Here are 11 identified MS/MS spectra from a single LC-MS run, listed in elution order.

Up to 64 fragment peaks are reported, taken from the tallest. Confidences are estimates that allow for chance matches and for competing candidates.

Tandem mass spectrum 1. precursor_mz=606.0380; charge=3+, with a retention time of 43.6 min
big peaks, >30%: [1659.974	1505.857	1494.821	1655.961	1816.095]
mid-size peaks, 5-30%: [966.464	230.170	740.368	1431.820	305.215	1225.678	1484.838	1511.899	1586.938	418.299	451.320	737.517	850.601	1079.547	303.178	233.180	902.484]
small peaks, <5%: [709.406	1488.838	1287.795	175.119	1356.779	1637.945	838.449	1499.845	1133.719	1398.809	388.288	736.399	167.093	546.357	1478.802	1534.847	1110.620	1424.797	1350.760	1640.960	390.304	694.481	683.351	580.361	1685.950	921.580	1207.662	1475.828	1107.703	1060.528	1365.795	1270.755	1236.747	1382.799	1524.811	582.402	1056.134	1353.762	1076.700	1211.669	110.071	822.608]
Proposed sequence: [+304.2071]-LQK[+304.2071]EEEK[+304.2071] - very likely, 90%
Fragment annotation:
305.215,cleaved tag
390.304,a1
418.299,b1
451.320,y1
546.357,b2
580.361,y2
709.406,y3
838.449,y4
1107.703,b4
1236.747,b5
1270.755,y5
1365.795,b6
1398.809,y6
1816.095,precursor
Apparently also in the isolation window: [+304.2071]-K[+304.2071]LPEGPGPEQR, charge 3, m/z 606.02; its peaks: y1 175.119, y2 303.178, y6 683.351, y7 740.368, b2 850.601, y9 966.464, b4 1076.700, y10 1079.547, b5 1133.719, b7 1287.795

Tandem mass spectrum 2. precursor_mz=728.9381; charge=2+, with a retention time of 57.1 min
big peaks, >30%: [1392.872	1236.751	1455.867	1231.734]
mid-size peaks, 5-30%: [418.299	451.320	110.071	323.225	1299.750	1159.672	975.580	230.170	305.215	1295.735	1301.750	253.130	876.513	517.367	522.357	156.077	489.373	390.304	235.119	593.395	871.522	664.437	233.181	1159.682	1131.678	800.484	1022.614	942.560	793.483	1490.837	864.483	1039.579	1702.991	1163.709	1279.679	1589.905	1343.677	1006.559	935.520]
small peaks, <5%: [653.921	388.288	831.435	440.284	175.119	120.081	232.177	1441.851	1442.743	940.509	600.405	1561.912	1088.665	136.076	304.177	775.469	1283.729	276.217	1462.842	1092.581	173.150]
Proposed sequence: [+304.2071]-IVM[+15.9949]EAAAK[+304.2071] - near certain, 99%
Fragment annotation:
305.215,cleaved tag
390.304,a1
418.299,b1
451.320,y1
489.373,a2
517.367,b2
522.357,y2
593.395,y3
600.405,b3-CH4SO
664.437,y4
775.469,y5-H2O
800.484,b5-CH4SO
864.483,b5
871.522,b6-CH4SO
876.513,y6-CH4SO
935.520,b6
940.509,y6
942.560,b7-CH4SO
975.580,y7-CH4SO
1006.559,b7
1039.579,y7

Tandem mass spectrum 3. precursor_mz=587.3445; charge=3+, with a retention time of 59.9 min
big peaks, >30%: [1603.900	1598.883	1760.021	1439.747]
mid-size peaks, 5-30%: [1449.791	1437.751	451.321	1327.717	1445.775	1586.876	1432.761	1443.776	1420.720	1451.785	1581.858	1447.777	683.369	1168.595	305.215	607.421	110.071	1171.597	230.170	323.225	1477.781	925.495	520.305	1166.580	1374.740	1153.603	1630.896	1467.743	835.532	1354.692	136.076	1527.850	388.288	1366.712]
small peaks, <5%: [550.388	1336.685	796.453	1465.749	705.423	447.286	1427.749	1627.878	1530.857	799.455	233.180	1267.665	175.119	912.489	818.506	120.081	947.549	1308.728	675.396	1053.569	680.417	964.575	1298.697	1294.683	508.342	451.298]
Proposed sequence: [+304.2071]-TNYLELDRK[+304.2071] - very likely, 90%
Fragment annotation:
136.076,imm. Y
305.215,cleaved tag
451.321,y1
520.305,b2
607.421,y2
683.369,b3
705.423,y3-NH3
796.453,b4
818.506,y4-NH3
835.532,y4
925.495,b5
947.549,y5-NH3
964.575,y5
1153.603,b7
1760.021,precursor

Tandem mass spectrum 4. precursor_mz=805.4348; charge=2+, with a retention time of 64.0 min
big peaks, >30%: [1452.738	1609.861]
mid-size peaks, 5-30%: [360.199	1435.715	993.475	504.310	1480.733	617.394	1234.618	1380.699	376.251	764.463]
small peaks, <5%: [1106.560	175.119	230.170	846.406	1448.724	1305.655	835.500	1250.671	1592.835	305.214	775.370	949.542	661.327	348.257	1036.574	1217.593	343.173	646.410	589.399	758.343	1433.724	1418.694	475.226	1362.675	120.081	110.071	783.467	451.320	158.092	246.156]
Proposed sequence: [+304.2071]-AQIFANSVDNAR - near certain, 99%
Fragment annotation:
120.081,imm. F
158.092,y1-NH3
175.119,y1
246.156,y2
305.214,cleaved tag
343.173,y3-NH3
348.257,a1
360.199,y3
376.251,b1
475.226,y4
504.310,b2
589.399,a3
617.394,b3
661.327,y6
758.343,y7-NH3
764.463,b4
775.370,y7
835.500,b5
846.406,y8
949.542,b6
993.475,y9
1036.574,b7
1106.560,y10
1217.593,y11-NH3
1234.618,y11
1250.671,b9
1609.861,precursor

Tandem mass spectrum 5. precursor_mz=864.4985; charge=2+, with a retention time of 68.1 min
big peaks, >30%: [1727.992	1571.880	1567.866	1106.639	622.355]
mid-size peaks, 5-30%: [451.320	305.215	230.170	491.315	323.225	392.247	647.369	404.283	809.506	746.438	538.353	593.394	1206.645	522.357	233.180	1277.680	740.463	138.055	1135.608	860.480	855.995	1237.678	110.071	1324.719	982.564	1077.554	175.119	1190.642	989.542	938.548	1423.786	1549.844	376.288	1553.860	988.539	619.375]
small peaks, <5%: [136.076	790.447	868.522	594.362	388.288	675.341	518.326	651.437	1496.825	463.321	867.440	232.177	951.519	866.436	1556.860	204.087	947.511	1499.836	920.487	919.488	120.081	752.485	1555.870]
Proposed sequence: [+304.2071]-SVMPAEGTLSK[+304.2071] - near certain, 99%
Fragment annotation:
305.215,cleaved tag
392.247,b1
451.320,y1
463.321,a2
491.315,b2
538.353,y2
594.362,a3
622.355,b3
651.437,y3
752.485,y4
790.447,b5
809.506,y5
919.488,b6
920.487,b6 M+1
938.548,y6
1077.554,b8
1106.639,y8
1190.642,b9
1237.678,y9
1277.680,b10
1727.992,precursor

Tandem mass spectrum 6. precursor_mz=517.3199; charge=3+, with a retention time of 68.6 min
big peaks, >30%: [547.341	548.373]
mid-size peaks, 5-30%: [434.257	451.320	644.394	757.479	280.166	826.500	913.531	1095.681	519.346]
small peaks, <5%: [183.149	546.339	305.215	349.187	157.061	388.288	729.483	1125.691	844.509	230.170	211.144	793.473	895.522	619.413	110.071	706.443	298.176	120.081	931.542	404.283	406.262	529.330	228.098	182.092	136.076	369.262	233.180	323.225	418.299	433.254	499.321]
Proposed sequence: [+304.2071]-EIPLSSAPK[+304.2071] - near certain, 99%
Fragment annotation:
183.149,int. IP-CO
211.144,int. IP
280.166,int. PLS-H2O
298.176,int. PLS
305.215,cleaved tag
406.262,a1
434.257,b1
451.320,y1
519.346,a2
529.330,b2-H2O
547.341,b2
548.373,y2
619.413,y3
644.394,b3
706.443,y4
729.483,a4
757.479,b4
793.473,y5
826.500,b5-H2O
844.509,b5
913.531,b6-H2O
931.542,b6

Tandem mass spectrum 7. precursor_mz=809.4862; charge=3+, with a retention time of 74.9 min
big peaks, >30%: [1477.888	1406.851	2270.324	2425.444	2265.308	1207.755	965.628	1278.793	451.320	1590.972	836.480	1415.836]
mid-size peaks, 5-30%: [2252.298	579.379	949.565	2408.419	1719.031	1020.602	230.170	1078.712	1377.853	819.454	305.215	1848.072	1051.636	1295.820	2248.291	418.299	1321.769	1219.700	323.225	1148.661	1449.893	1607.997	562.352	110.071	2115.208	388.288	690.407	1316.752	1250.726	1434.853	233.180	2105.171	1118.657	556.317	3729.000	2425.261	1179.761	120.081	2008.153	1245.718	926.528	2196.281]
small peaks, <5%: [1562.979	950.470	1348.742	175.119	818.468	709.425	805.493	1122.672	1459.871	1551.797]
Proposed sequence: [+304.2071]-IK[+304.2071]DIEAQALQEQK[+304.2071] - near certain, 99%
Fragment annotation:
305.215,cleaved tag
418.299,b1
451.320,y1
562.352,y2-NH3
579.379,y2
690.407,y3-H2O
818.468,y4-H2O
819.454,y4-NH3
836.480,y4
949.565,y5
965.628,b3
1020.602,y6
1078.712,b4
1148.661,y7
1179.761,a5
1207.755,b5
1219.700,y8
1278.793,b6
1348.742,y9
1406.851,b7
1449.893,a8
1459.871,b8-H2O
1477.888,b8
1562.979,a9
1590.972,b9
1719.031,b10
1848.072,b11

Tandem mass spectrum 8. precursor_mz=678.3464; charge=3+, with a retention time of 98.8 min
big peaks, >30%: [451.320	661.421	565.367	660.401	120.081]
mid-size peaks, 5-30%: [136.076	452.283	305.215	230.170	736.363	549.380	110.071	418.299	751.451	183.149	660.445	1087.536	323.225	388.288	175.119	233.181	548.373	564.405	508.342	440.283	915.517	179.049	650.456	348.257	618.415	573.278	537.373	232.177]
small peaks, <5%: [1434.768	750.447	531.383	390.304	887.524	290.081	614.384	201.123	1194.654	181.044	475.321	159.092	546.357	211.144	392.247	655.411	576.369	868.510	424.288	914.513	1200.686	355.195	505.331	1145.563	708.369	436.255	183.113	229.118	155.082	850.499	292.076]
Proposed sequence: [+304.2071]-MEGNPIC[+57.0215]IQIPWDR - very likely, 90%
Fragment annotation:
159.092,imm. W
175.119,y1
305.215,cleaved tag
436.255,b1
573.278,y4
708.369,a4
736.363,b4
1087.536,y8

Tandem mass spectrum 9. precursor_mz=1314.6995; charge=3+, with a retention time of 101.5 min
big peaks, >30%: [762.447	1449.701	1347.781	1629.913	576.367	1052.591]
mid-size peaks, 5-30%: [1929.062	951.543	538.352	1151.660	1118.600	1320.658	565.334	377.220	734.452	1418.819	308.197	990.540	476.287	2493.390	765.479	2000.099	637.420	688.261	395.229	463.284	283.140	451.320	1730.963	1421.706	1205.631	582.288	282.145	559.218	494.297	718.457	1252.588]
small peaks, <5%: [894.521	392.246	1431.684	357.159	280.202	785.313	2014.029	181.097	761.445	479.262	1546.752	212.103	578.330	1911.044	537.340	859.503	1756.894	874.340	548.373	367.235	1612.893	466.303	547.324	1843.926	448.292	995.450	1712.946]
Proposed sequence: [+304.2071]-SALWPMQSDEPPLSVAPTTPNAPVVTGEQVSK[+304.2071] - near certain, 99%
Fragment annotation:
212.103,int. PN
283.140,int. PNA
308.197,int. PPL
357.159,int. PMQ
367.235,int. APVV
392.246,b1
395.229,int. PPLS
451.320,y1
463.284,b2
479.262,int. PNAPV
494.297,int. PPLSV
538.352,y2
548.373,a3
559.218,int. PMQSD
565.334,int. PPLSVA
576.367,b3
578.330,int. PNAPVV
582.288,int. PTTPNA
637.420,y3
688.261,int. PMQSDE
734.452,a4
762.447,b4
765.479,y4
859.503,b5
894.521,y5
951.543,y6
990.540,b6
1052.591,y7
1118.600,b7
1151.660,y8
1205.631,b8
1320.658,b9
1347.781,y10
1418.819,y11
1421.706,a10
1431.684,b10-H2O
1449.701,b10
1546.752,b11
1612.893,y13-NH3
1629.913,y13
1712.946,y14-H2O
1730.963,y14
1756.894,b13
1843.926,b14
1911.044,y16-H2O
1929.062,y16
2000.099,y17
2014.029,b16
2493.390,y22

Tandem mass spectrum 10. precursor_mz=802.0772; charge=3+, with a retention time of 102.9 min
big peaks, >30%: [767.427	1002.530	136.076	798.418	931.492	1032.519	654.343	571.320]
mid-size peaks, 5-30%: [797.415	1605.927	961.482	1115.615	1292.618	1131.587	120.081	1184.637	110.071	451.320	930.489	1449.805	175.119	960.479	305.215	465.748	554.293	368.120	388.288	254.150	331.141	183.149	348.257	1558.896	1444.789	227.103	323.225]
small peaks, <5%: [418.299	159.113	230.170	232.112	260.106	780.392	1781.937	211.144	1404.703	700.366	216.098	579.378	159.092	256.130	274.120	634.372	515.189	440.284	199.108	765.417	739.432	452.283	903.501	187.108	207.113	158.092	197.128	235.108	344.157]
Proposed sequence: [+304.2071]-FSDIYALC[+57.0215]VAYPEPLGER - near certain, 99%
Fragment annotation:
120.081,imm. F
136.076,imm. Y
158.092,y1-NH3
175.119,y1
305.215,cleaved tag
331.141,int. C[+57.0215]VA
344.157,y3-NH3
452.283,b1
554.293,y5-NH3
571.320,y5
654.343,b3
700.366,y6
739.432,a4
767.427,b4
780.392,y7-NH3
797.415,y7
930.489,b5
960.479,y8

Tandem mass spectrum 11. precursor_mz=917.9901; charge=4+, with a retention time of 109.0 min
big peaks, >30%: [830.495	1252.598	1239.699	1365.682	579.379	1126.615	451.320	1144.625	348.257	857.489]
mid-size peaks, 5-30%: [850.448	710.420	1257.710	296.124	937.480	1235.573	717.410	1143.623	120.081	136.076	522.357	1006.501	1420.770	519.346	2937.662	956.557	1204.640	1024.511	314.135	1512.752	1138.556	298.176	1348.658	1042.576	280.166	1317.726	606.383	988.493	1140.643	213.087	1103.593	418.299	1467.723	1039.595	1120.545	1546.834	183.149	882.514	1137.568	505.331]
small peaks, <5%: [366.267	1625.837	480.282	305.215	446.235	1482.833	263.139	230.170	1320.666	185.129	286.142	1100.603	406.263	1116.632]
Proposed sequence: [+304.2071]-TLSEDSSNNIFLSPISISAALTM[+15.9949]VFMGAK[+304.2071] - near certain, 99%
Fragment annotation:
120.081,imm. F
185.129,int. AL
280.166,int. LSP-H2O
298.176,int. LSP
305.215,cleaved tag
406.263,b1
451.320,y1
505.331,y2-NH3
519.346,b2
522.357,y2
579.379,y3
606.383,b3
710.420,y4
717.410,b4-H2O
850.448,b5
857.489,y5
937.480,b6
956.557,y6
1006.501,b7-H2O
1024.511,b7
1039.595,y7-CH4SO
1103.593,y7
1120.545,b8-H2O
1138.556,b8
1140.643,y8-CH4SO
1143.623,y19-H2O^2
1204.640,y8
1235.573,b9-NH3
1252.598,b9
1317.726,y9
1348.658,b10-NH3
1365.682,b10
1482.833,y12-CH4SO
1512.752,b11
1546.834,y12
1625.837,b12

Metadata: Species of origin: Rattus norvegicus. Sample details: material: hippocampus; time: young adult (8 weeks old at start); tmt mix: ethanol gavage and water gavage rats; fraction: 5. The sample was digested using trypsin. Which instrument? Q Exactive HF.